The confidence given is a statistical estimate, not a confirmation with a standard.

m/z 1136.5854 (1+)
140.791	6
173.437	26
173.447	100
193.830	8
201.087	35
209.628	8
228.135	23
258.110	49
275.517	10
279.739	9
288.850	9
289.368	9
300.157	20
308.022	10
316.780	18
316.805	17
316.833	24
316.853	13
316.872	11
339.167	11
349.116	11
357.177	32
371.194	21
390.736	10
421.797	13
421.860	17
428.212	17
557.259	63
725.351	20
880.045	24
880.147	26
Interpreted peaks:
b2: 201.087
b3: 300.157
b4: 428.212
b5: 557.259
internal EVQ-H2O: 339.167
internal EVQ: 357.177
internal QEI: 371.194
Peptide call: AEVQEIVSVY (prob. 0.90)
Modified residues: none; Matched intensity: 30%; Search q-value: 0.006; Precursor neutral mass: 1135.578 Da; Order not fixed by the main ion series: A1-E2, I6-Y10

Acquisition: Species of origin: Homo sapiens. Protease: none. Tandem mass spectra were obtained on Orbitrap Fusion.